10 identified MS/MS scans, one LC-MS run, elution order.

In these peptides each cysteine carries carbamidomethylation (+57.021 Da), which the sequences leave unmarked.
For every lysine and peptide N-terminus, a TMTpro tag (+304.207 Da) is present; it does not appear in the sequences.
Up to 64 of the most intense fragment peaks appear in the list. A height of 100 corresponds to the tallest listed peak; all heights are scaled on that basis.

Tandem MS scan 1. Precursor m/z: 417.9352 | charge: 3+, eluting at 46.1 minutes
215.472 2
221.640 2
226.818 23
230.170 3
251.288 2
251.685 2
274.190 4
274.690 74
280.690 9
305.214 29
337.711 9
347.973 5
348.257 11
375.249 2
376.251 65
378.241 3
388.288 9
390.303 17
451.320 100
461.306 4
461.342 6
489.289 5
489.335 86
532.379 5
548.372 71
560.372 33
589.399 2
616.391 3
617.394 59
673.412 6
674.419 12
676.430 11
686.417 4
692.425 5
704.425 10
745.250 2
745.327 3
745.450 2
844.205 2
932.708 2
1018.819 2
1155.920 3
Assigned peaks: 451.32 is y1 +K, 548.37 is y2 +P, 274.69 is y2++, 692.43 is y4 +GS, 376.25 is b1 +A, 489.34 is b2 +L, 560.37 is b3 +A, 617.39 is b4 +G, 704.43 is b5 +S, 674.42 is y4-H2O, 337.71 is y4-H2O++, 745.45 is y5-H2O, 686.42 is b5-H2O, 348.26 is a1, 461.34 is a2, 532.38 is a3, 589.40 is a4, 676.43 is a5, 305.21 is intact tag
Peptide: ALAGSPK
Confidence: 0.99

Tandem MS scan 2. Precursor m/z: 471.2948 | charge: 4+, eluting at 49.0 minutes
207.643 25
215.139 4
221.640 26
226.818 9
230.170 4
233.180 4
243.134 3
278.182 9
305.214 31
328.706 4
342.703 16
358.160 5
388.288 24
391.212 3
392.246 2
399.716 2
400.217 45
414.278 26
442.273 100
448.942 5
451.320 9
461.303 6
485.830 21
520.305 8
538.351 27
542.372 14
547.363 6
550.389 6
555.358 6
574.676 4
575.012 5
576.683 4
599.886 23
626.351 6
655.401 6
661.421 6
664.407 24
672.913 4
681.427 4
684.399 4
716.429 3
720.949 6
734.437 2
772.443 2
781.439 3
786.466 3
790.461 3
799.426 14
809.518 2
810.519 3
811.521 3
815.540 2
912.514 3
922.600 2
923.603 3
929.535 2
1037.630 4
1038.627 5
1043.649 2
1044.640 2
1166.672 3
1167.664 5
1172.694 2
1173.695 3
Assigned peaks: 538.35 is y2 +KS, 485.83 is y3++ +K, 542.37 is y4++ +L, 599.89 is y5++ +D, 664.41 is y6++ +E, 720.95 is y7++ +L, 442.27 is b1 +H, 221.64 is b1++, 555.36 is b2 +L, 278.18 is b2++, 684.40 is b3 +E, 342.70 is b3++, 799.43 is b4 +D, 400.22 is b4++, 912.51 is b5 +L, 672.91 is b6++ +K, 448.94 is b6+++, 655.40 is y6-H2O++, 391.21 is b4-H2O++, 414.28 is a1, 215.14 is internal LE-CO, 243.13 is internal LE, 358.16 is internal LED, 661.42 is internal DLK, 790.46 is internal EDLK, 305.21 is intact tag
Peptide: HLEDLKKS
Confidence: 0.99

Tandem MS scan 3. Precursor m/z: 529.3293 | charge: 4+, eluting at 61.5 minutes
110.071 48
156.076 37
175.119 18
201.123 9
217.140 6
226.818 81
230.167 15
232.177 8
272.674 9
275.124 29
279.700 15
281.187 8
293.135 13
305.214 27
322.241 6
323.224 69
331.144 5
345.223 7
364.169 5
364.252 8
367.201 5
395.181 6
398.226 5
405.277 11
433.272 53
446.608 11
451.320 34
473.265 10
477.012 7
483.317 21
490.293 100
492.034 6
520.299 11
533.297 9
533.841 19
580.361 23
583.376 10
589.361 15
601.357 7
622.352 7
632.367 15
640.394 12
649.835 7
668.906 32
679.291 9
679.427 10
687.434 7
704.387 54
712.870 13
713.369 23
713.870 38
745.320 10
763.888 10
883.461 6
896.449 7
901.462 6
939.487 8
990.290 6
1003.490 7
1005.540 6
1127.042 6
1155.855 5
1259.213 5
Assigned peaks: 451.32 is y1 +K, 580.36 is y2 +E, 679.43 is y3 +V, 483.32 is b3++ +LKD, 533.84 is b4++ +T, 583.38 is b5++ +V, 640.39 is b6++ +N, 668.91 is b7++ +G, 305.21 is intact tag
Peptide: LKDTVNGVVEK
Confidence: 0.90

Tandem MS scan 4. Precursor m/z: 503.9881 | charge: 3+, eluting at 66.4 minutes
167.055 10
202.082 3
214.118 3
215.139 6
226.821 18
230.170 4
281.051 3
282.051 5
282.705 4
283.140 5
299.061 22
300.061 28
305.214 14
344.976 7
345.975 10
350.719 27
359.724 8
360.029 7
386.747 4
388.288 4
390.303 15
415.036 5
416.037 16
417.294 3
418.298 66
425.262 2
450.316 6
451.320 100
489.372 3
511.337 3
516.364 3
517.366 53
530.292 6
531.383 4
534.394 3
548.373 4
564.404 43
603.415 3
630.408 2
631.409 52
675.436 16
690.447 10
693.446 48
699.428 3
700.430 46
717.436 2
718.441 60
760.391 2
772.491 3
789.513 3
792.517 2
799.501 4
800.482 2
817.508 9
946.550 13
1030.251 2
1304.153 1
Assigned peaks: 451.32 is y1 +K, 564.40 is y2 +I, 282.71 is y2++, 693.45 is y3 +E, 792.52 is y4 +V, 418.30 is b1 +I, 517.37 is b2 +V, 631.41 is b3 +N, 718.44 is b4 +S, 817.51 is b5 +V, 946.55 is b6 +E, 675.44 is y3-H2O, 700.43 is b4-H2O, 799.50 is b5-H2O, 800.48 is b5-NH3, 390.30 is a1, 489.37 is a2, 603.42 is a3, 690.45 is a4, 789.51 is a5, 202.08 is internal NS, 214.12 is internal VN, 305.21 is intact tag
Peptide: IVNSVEIK
Confidence: 0.99

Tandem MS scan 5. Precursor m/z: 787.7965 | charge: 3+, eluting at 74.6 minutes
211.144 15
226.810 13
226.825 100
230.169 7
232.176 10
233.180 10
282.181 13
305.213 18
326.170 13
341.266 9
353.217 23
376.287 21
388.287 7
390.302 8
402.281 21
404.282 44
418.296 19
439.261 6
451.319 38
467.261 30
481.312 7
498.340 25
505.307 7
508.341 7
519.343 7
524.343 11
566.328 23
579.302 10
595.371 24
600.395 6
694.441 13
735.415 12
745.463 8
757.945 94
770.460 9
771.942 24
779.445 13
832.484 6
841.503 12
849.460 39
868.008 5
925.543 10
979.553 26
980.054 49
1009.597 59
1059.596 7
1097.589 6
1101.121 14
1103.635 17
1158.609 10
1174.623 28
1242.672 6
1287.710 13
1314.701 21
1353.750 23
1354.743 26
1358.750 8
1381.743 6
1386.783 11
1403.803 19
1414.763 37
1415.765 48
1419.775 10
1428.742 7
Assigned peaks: 498.34 is y4, 925.54 is y8, 1314.70 is y11 +PYE, 1428.74 is y12 +N, 979.55 is y14++ +PK, 404.28 is b1 +V, 524.34 is b4++ +PKN, 832.48 is b9++, 868.01 is b10++ +A, 481.31 is y4-NH3, 376.29 is a1, 305.21 is intact tag, 980.05 is y14++ iso1
Peptide: VPKNPYENLAEPLIR
Confidence: 0.90

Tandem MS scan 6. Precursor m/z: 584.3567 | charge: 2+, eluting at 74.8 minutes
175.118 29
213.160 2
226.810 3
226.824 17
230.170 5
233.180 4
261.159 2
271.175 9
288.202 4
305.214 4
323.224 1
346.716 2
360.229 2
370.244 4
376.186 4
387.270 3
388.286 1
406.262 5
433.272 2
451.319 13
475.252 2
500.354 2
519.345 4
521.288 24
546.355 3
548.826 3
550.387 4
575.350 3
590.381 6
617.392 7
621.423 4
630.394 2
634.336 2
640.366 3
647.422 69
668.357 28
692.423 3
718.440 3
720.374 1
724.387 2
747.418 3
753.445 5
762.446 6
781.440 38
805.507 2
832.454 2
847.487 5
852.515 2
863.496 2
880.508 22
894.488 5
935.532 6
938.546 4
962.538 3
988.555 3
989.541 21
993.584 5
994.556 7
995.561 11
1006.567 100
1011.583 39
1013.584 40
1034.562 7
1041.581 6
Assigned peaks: 175.12 is y1 +R, 288.20 is y2 +L, 387.27 is y3 +V, 500.35 is y4 +L, 647.42 is y5 +F, 762.45 is y6 +D, 406.26 is b1 +T, 521.29 is b2 +D, 668.36 is b3 +F, 781.44 is b4 +L, 880.51 is b5 +V, 993.58 is b6 +L, 271.18 is y2-NH3, 370.24 is y3-NH3, 630.39 is y5-NH3, 640.37 is a3, 753.45 is a4, 852.52 is a5, 575.35 is prec-H2O++, 213.16 is internal LV, 261.16 is internal FL, 360.23 is internal FLV, 376.19 is internal DFL, 475.25 is internal DFLV, 305.21 is intact tag
Peptide: TDFLVLR
Confidence: 0.95

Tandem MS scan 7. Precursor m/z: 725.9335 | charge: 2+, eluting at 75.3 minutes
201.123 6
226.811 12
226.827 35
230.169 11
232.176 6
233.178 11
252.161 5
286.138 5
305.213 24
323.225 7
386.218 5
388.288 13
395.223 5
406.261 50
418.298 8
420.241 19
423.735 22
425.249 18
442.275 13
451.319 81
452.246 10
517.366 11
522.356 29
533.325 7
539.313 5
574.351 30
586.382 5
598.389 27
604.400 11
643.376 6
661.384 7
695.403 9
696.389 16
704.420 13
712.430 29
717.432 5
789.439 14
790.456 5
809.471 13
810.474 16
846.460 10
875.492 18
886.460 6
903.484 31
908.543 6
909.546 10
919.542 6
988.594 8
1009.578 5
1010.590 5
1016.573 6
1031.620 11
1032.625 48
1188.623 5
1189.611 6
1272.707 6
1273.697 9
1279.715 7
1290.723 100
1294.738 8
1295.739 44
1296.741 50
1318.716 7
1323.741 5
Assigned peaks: 442.28 is y4, 1031.62 is y9, 420.24 is b1 +D, 533.33 is b2 +L, 696.39 is b3 +Y, 809.47 is b4 +L, 908.54 is b5 +V, 1009.58 is b6 +T, 425.25 is y4-NH3, 717.43 is prec-NH3++, 305.21 is intact tag, 1010.59 is b6 iso1
Peptide: DLYLVTPGIR
Confidence: 0.90

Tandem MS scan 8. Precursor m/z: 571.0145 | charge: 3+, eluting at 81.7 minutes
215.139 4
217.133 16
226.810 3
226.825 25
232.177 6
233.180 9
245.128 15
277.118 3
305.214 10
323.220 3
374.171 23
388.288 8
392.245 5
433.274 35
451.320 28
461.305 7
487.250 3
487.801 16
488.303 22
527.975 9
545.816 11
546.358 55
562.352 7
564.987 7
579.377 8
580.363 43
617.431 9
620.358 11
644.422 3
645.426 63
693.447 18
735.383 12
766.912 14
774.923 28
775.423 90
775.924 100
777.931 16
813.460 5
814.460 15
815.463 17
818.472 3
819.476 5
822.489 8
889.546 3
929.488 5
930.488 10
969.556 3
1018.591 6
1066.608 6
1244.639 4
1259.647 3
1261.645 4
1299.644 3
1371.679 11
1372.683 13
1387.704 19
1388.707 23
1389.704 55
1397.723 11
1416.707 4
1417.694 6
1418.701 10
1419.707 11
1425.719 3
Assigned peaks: 451.32 is y1 +K, 580.36 is y2 +E, 693.45 is y3 +I, 822.49 is y4 +E, 969.56 is y5 +F, 1066.61 is y6 +P, 433.27 is b1 +Q, 546.36 is b2 +L, 645.43 is b3 +V, 889.55 is b5 +PF, 1018.59 is b6 +E, 562.35 is y2-H2O, 617.43 is a3, 374.17 is internal PFE, 305.21 is intact tag
Peptide: QLVPFEIEK
Confidence: 0.95

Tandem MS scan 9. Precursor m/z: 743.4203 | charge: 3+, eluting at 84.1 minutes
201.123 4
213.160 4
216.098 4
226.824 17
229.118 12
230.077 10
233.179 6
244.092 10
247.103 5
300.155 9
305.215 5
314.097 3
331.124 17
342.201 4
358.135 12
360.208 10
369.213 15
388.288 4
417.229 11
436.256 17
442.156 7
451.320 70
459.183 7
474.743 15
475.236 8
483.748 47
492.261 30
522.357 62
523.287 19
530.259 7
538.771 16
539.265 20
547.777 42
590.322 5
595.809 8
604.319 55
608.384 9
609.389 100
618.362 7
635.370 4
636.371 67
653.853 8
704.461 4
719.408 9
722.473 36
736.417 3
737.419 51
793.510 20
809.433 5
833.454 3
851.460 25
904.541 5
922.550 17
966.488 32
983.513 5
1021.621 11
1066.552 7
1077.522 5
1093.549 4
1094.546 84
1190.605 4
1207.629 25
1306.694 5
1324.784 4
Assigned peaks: 451.32 is y1 +K, 522.36 is y2 +A, 609.39 is y3 +S, 722.47 is y4 +L, 793.51 is y5 +A, 922.55 is y6 +E, 1021.62 is y7 +V, 436.26 is b1 +M, 523.29 is b2 +S, 636.37 is b3 +L, 737.42 is b4 +T, 851.46 is b5 +N, 966.49 is b6 +D, 1094.55 is b7 +Q, 1207.63 is b8 +I, 1306.69 is b9 +V, 704.46 is y4-H2O, 904.54 is y6-H2O, 618.36 is b3-H2O, 719.41 is b4-H2O, 833.45 is b5-H2O, 1077.52 is b7-NH3, 1190.61 is b8-NH3, 1066.55 is a7, 201.12 is internal SL, 213.16 is internal IV, 216.10 is internal TN, 229.12 is internal VE, 230.08 is internal ND, 244.09 is internal DQ, 300.16 is internal VEA, 331.12 is internal TND, 342.20 is internal IVE, 358.14 is internal NDQ, 459.18 is internal TNDQ, 305.22 is intact tag
Peptide: MSLTNDQIVEALSAK
Confidence: 0.99

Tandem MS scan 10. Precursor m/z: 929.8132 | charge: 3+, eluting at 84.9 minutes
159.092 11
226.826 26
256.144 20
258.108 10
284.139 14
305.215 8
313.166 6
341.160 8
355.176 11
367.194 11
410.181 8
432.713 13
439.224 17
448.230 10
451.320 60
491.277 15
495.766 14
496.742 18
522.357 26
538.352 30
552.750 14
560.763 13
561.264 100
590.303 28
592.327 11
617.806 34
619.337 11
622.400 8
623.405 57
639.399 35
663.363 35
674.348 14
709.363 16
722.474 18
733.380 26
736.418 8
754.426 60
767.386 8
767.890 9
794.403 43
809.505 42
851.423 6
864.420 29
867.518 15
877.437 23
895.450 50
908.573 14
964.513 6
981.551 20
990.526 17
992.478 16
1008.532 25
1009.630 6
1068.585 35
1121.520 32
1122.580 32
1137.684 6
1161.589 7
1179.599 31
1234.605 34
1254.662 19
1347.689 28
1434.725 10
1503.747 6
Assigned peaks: 451.32 is y1 +K, 538.35 is y2 +S, 639.40 is y3 +T, 754.43 is y4 +D, 867.52 is y5 +I, 981.55 is y6 +N, 1068.59 is y7 +S, 1254.66 is y8 +W, 491.28 is b2 +GE, 592.33 is b3 +T, 663.36 is b4 +A, 794.40 is b5 +M, 895.45 is b6 +T, 1008.53 is b7 +I, 1122.58 is b8 +N, 1179.60 is b9 +G, 736.42 is y4-H2O, 877.44 is b6-H2O, 990.53 is b7-H2O, 1161.59 is b9-H2O, 256.14 is internal PW-CO, 284.14 is internal PW, 341.16 is internal GPW, 355.18 is internal PWA, 159.09 is immonium W, 305.22 is intact tag
Peptide: GETAMTINGPWAWSNIDTSK
Confidence: 0.95
Further peaks fit a co-eluting peptide: GEQNMQELISSMQTVSVTAK/3 at m/z 930.49, with 522.36 is y2, 619.34 is b3, 623.41 is y3, 722.47 is y4, 733.38 is b4, 809.51 is y5, 864.42 is b5, 908.57 is y6, 992.48 is b6, 1121.52 is b7, 1137.68 is y8, 1234.61 is b8, 1347.69 is b9, 1434.73 is b10

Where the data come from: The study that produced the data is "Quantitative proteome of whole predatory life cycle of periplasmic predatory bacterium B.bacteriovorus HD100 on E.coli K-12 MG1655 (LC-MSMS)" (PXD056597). Sample origin: Bdellovibrio bacteriovorus HD100. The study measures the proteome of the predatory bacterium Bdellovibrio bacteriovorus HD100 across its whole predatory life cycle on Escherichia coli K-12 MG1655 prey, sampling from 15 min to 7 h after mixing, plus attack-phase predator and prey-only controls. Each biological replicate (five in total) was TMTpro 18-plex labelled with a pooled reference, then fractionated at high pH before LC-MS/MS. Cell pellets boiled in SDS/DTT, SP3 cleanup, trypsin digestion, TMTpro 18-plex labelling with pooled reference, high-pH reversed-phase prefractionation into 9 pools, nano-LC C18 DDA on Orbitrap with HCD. Conditions of this sample: strain: HD100 and K-12 MG1655; material: cell pellet; genotype: wild type; medium: Ca/HEPES buffer. The proteins underwent trypsin digestion. The measurements were made on Orbitrap Fusion Lumos.